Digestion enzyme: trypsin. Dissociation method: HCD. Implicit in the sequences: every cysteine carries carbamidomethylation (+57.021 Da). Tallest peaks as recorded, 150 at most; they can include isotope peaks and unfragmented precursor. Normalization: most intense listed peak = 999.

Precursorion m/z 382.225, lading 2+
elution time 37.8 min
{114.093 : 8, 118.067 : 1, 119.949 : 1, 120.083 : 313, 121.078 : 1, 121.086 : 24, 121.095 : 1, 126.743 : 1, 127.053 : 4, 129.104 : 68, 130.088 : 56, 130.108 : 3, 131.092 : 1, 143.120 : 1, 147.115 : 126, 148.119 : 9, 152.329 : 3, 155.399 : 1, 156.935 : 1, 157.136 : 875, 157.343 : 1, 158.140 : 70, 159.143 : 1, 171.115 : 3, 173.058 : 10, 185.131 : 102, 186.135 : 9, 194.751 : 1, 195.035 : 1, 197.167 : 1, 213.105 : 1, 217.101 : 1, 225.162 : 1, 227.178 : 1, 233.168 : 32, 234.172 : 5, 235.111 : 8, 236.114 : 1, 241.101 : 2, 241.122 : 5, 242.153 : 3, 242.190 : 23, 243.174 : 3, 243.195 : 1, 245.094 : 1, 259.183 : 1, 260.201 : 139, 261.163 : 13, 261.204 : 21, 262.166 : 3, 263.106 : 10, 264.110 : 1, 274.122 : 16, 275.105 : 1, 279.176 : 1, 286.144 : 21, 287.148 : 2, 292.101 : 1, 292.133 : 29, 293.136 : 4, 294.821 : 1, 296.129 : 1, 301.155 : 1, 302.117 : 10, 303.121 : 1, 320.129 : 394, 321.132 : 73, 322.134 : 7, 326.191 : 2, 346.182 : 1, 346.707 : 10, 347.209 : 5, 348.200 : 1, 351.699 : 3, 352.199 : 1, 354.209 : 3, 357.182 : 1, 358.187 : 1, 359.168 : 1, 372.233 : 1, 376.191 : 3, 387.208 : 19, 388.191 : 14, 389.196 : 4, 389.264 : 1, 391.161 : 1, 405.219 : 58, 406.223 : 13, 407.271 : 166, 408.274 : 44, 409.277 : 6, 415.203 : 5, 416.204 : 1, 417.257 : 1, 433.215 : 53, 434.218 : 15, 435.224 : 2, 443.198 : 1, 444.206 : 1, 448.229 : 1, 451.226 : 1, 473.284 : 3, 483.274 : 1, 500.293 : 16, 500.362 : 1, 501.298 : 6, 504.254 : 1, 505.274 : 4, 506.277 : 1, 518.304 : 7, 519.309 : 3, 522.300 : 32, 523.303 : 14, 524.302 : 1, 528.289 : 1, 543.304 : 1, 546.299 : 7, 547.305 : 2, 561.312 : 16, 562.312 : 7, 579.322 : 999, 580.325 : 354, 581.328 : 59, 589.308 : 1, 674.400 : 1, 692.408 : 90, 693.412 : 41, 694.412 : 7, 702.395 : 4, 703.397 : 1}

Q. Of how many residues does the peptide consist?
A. Its length is 7 residues.

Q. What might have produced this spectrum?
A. AIGDFLK, probability 99%

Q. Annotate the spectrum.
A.
- 120.083: imm(F)
- 121.086: imm(F) isotope
- 129.104: y1-H2O
- 130.088: y1-NH3
- 130.108: y1-H2O isotope
- 131.092: y1-NH3 isotope
- 143.120: IG-CO internal
- 147.115: y1
- 148.119: y1 isotope
- 157.136: a2
- 158.140: a2 isotope
- 159.143: a2 2nd isotope
- 171.115: IG internal
- 173.058: GD internal
- 185.131: b2
- 186.135: b2 isotope
- 233.168: FL-CO internal
- 234.172: FL-CO internal isotope
- 235.111: DF-CO internal
- 236.114: DF-CO internal isotope
- 242.153: b3
- 242.190: y2-H2O
- 243.174: y2-NH3
- 243.195: y2-H2O isotope
- 260.201: y2
- 261.163: FL internal
- 261.204: y2 isotope
- 262.166: FL internal isotope
- 263.106: DF internal
- 264.110: DF internal isotope
- 286.144: IGD internal
- 287.148: IGD internal isotope
- 320.129: GDF internal
- 321.132: GDF internal isotope
- 322.134: GDF internal 2nd isotope
- 346.707: y6^2
- 347.209: y6^2 isotope
- 357.182: b4
- 376.191: DFL internal
- 407.271: y3
- 408.274: y3 isotope
- 409.277: y3 2nd isotope
- 433.215: IGDF internal
- 434.218: IGDF internal isotope
- 435.224: IGDF internal 2nd isotope
- 504.254: b5
- 505.274: y4-NH3
- 506.277: y4-NH3 isotope
- 522.300: y4
- 523.303: y4 isotope
- 524.302: y4 2nd isotope
- 561.312: y5-H2O
- 562.312: y5-H2O isotope
- 579.322: y5
- 580.325: y5 isotope
- 581.328: y5 2nd isotope
- 674.400: y6-H2O
- 692.408: y6
- 693.412: y6 isotope
- 694.412: y6 2nd isotope

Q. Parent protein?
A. Proto-oncogene Wnt-3 (WNT3, P56703), residues 229 to 235; number of other genes with the same peptide: 1.

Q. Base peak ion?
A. m/z 579.322 is due to y5, that is, the last 5 residues (GDFLK), charge 1+.

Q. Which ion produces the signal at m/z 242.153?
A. m/z 242.153 represents b3, namely the first 3 residues (AIG), charge 1+.